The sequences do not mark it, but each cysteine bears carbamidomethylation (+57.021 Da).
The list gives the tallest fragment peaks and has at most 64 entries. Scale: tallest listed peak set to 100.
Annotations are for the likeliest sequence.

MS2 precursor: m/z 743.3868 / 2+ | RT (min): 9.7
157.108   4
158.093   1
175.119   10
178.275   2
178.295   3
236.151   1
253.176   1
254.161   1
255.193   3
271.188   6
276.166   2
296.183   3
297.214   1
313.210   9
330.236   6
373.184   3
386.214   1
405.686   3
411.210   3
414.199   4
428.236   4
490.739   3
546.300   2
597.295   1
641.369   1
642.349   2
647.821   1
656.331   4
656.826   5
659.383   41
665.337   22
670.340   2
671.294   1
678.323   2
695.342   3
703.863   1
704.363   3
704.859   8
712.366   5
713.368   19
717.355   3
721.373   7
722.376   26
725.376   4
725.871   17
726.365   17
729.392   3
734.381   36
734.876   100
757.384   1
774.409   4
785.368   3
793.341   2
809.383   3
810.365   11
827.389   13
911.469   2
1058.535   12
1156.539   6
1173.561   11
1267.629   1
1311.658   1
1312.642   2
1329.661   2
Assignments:
* 175.119 = y1
* 276.166 = y2
* 546.300 = y5
* 659.383 = y6
* 774.409 = y7
* 911.469 = y8
* 1058.535 = y9
* 1173.561 = y10
* 1329.661 = y11
* 665.337 = y11^2
* 313.210 = b2
* 428.236 = b3
* 712.366 = b5
* 827.389 = b6
* 414.199 = b6^2
* 1311.658 = b11
* 656.331 = b11^2
* 157.108 = y1-H2O
* 158.093 = y1-NH3
* 373.184 = y3-NH3
* 641.369 = y6-H2O
* 757.384 = y7-NH3
* 1156.539 = y10-NH3
* 1312.642 = y11-NH3
* 656.826 = y11-NH3^2
* 296.183 = b2-NH3
* 411.210 = b3-NH3
* 695.342 = b5-NH3
* 809.383 = b6-H2O
* 810.365 = b6-NH3
* 405.686 = b6-NH3^2
* 490.739 = b8-NH3^2
* 597.295 = b10-NH3^2
* 647.821 = b11-NH3^2
* 734.381 = prec-H2O^2
* 734.876 = prec-NH3^2
First choice: RRDFHDLGVNTR
Match probability: 0.99
Other contenders: none
Chemical formula: C62H100N24O19
Precursor error: -0.4 ppm
Intensity explained: 70%
Bond coverage: 9 of 11
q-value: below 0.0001
Precursor neutral mass: 1484.759 Da

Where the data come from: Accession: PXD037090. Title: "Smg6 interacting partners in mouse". The sample was sourced from Mus musculus. Recorded for this sample: material: chromatoid body from testis; genotype: control (Smg6 floxed, Ngn3-Cre negative); extract: DDX4 immunoprecipitation (chromatoid body isolation). The digestion used trypsin. Instrument: LTQ Orbitrap Elite, HCD.